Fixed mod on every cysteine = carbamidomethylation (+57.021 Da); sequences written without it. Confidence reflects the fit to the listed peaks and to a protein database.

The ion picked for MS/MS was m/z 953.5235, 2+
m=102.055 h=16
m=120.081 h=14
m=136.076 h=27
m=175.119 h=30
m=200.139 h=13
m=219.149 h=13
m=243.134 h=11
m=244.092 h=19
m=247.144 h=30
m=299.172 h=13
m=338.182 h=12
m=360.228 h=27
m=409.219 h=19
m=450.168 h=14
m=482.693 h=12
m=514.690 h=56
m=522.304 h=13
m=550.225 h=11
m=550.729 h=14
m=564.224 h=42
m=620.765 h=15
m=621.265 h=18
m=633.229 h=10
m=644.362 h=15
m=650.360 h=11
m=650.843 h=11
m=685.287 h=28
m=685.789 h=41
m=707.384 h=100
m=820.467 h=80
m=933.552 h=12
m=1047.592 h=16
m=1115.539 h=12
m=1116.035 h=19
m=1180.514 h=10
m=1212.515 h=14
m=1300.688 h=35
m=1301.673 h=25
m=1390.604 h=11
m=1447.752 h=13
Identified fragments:
  175.119 y1
  1300.688 y11
  650.843 y11 2+
  247.144 b2
  360.228 b3
  219.149 a2
  338.182 int(HSL)
  120.081 immonium F
  136.076 immonium Y
Sequences that fit:
- FVLVFPLMYHSLNGIR - 0.90
Mods: none
Formula: C92H140N22O20S
Monoisotopic mass: 1905.0335 Da
Precursor mass error: -0.6 ppm
Backbone bonds with an ion: 4 of 15
Source protein: Succinate dehydrogenase cytochrome b560 subunit, mitochondrial (Sdhc, Q9CZB0)
Location: 118-133
Order taken from the database: F1-V2, V4-F5, P6-I15

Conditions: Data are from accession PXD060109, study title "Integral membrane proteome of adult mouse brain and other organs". The sample is from Mus musculus. Conditions of this sample: genotype: wild type; material: heart; extract: integral membrane fraction (carbonate-extracted); time: adult. The protease used was trypsin.